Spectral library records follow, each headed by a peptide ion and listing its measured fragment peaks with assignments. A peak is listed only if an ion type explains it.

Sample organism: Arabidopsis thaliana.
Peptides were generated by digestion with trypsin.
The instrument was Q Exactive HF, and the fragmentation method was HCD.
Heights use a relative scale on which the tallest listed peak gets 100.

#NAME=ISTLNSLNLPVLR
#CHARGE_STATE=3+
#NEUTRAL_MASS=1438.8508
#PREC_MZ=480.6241
158.0931 3 = y1-NH3
169.1339 19 = int. PV-CO
173.1297 14 = a2
175.1189 34 = y1
183.1151 4 = b2-H2O
189.0874 2 = int. ST
197.1285 20 = int. PV
200.1406 10 = int. LN-CO
201.1250 5 = b2
202.0836 10 = int. NS
228.1356 10 = int. LN
242.6670 11 = y4++
271.1786 13 = y2-NH3
284.1604 15 = b3-H2O
288.2044 12 = y2
297.1587 10 = int. LNS-H2O
302.1656 23 = b3
310.2143 4 = int. LPV
315.1695 10 = int. LNS
387.2687 16 = y3
467.3005 12 = y4-NH3
484.3256 100 = y4
597.4136 12 = y5
598.3238 4 = b6-H2O
694.4294 10 = y6-NH3
711.4532 37 = y6
1025.5967 2 = y9
Confidence: very high

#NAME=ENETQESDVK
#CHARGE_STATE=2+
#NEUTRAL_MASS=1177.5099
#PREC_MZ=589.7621
84.0450 85 = Imm-E-H2O
84.0814 52 = Imm-K-NH3
101.0714 100 = Imm-Q
102.0555 83 = a1
129.1026 64 = y1-H2O
130.0866 56 = y1-NH3
147.1129 82 = y1
226.0829 50 = b2-H2O
244.0928 19 = b2
246.1818 89 = y2
345.1413 43 = a3
448.2426 29 = y4
577.2837 37 = y5
688.3115 29 = y6-NH3
705.3400 14 = y6
806.3835 28 = y7
Confidence: very high

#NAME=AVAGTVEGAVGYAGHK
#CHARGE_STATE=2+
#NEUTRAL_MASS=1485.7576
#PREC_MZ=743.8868
110.0717 14 = Imm-H
143.1181 99 = a2
171.1133 82 = b2
195.0878 11 = int. GH
212.1040 32 = int. AGT-H2O
230.1142 13 = int. AGT
242.1501 10 = b3
266.1612 10 = y2-H2O
284.1727 13 = y2
329.1838 8 = int. VAGT
341.1940 31 = y3
382.2096 40 = b5-H2O
394.2182 11 = y4-H2O
400.2166 8 = b5
412.2295 44 = y4
575.2939 23 = y5
614.3070 9 = y13-H2O++
632.3177 90 = y6
731.3825 37 = y7
802.4177 11 = y8
859.4425 100 = y9
970.4694 25 = y10-H2O
988.4880 79 = y10
1087.5537 32 = y11
1188.6016 11 = y12
1245.6165 23 = y13
1316.6617 8 = y14
Confidence: very high

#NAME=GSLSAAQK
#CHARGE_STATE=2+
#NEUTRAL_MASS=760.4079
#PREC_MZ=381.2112
60.0451 6 = Imm-S
84.0450 9 = Imm-Q-NH3
84.0815 20 = Imm-K-NH3
86.0971 100 = Imm-L/I
101.0713 8 = Imm-Q
117.0664 13 = a2
129.1025 23 = y1-H2O
130.0869 14 = y1-NH3
131.0817 7 = int. SA-CO
145.0612 6 = b2
147.1130 21 = y1
159.0765 11 = int. SA
173.1288 18 = int. SL-CO
200.1033 7 = int. AQ
201.1237 6 = int. SL
230.1143 4 = int. SAA
240.1332 9 = b3-H2O
257.1617 6 = y2-H2O
258.1449 14 = b3
275.1721 6 = y2
346.2093 7 = y3
417.2461 8 = y4
504.2820 13 = y5
Confidence: very high

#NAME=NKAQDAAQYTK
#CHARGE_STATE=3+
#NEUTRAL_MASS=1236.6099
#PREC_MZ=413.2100
74.0607 19 = y1++
84.0450 71 = Imm-Q-NH3
84.0814 100 = Imm-K-NH3
87.0560 19 = a1
88.0399 31 = Imm-D
101.0715 36 = Imm-Q
129.1026 81 = y1-H2O
130.0866 38 = y1-NH3
136.0759 76 = Imm-Y
147.1130 50 = y1
226.1194 16 = b2-NH3
230.1504 13 = y2-H2O
243.1454 12 = b2
248.1608 35 = y2
314.1836 14 = b3
411.2231 22 = y3
522.2588 16 = y4-NH3
557.2712 10 = b5
Confidence: very high

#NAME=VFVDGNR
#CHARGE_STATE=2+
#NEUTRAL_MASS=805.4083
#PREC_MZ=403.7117
72.0815 89 = Imm-V
120.0812 100 = Imm-F
158.0928 3 = y1-NH3
175.1190 15 = y1
219.1494 55 = a2
247.1445 13 = b2
272.1361 2 = y2-NH3
329.1570 5 = y3-NH3
346.1835 49 = y3
444.1831 2 = y4-NH3
461.2106 16 = y4
543.2552 2 = y5-NH3
560.2787 21 = y5
707.3476 3 = y6
Confidence: very high